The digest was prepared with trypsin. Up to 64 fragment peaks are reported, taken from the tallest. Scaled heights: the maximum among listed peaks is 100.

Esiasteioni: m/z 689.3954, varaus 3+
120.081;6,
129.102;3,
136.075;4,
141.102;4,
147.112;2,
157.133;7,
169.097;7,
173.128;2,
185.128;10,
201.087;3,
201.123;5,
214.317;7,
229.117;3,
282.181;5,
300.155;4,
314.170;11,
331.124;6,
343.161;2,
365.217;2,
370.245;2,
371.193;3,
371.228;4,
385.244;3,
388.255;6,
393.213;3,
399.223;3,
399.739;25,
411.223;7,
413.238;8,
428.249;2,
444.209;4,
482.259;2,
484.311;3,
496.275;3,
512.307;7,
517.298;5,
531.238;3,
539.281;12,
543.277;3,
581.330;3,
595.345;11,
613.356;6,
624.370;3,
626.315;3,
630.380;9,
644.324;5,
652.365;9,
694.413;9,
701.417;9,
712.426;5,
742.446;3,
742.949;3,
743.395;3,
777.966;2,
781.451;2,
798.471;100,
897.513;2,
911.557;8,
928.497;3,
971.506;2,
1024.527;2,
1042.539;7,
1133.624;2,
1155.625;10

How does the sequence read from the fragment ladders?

Precursor at m/z 689.3954 and 3+, hence neutral mass 2065.164 Da.

We read the y series from the C-terminus, starting from water plus a proton (19.018):
y1 147.112: +128.094 = K
y3 388.255: +241.143 = tentatively L/I + Q, order unknown
y4 517.298: +129.043 = E
y5 630.380: +113.082 = L/I
y6 701.417: +71.037 = A
y7 798.471: +97.054 = P
y8 911.557: +113.086 = L/I
Spacing between the final y ion and MH+: 1154.61 = a gap, left open

The b ions, taken from the N-terminus, build up from a proton (1.007):
b2 185.128: +184.121 = tentatively A + L/I, order unknown
b3 314.170: +129.042 = E
b4 413.238: +99.068 = V
b5 512.307: +99.069 = V
b6 613.356: +101.049 = T
b7 712.426: +99.070 = V
b9 928.497: +216.071 = tentatively D + T, or E + S, order unknown
b10 1042.539: +114.042 = N
b11 1155.625: +113.086 = L/I

From these steps alone: <gap 184.121>EVVTV<gap 216.071>NLLPALE<gap 241.143>K. Mass does not tell L from I, so L stands for either.

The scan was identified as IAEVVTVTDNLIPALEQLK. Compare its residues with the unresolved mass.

IA weighs 184.121, for the gap of 184.121.
TD weighs 216.075, for the gap of 216.071.
QL weighs 241.143, for the gap of 241.143.
Peptide mass: 2065.167 Da (calculated).

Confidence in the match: very strong, 99%
Labelled peaks: 129.102 -> y1-18, 141.102 -> internal PA-28, 147.112 -> y1, 157.133 -> a2, 169.097 -> internal PA, 173.128 -> internal VT-28, 185.128 -> b2, 201.087 -> internal AE, 201.123 -> internal VT, 229.117 -> internal EV, 282.181 -> internal IPA, 300.155 -> internal AEV, 314.170 -> b3, 331.124 -> internal TDN, 343.161 -> internal DNL, 370.245 -> y3-18, 371.193 -> internal LEQ, 371.228 -> y3-17, 385.244 -> a4, 388.255 -> y3, 399.223 -> internal AEVV, 399.739 -> y7^2, 411.223 -> internal PALE, 413.238 -> b4, 444.209 -> internal TDNL, 484.311 -> a5, 512.307 -> b5, 517.298 -> y4, 539.281 -> internal PALEQ, 595.345 -> b6-18, 613.356 -> b6, 630.380 -> y5, 652.365 -> internal PALEQL, 694.413 -> b7-18, 701.417 -> y6, 712.426 -> b7, 781.451 -> y7-17, 798.471 -> y7, 911.557 -> y8, 928.497 -> b9, 1024.527 -> b10-18, 1042.539 -> b10, 1155.625 -> b11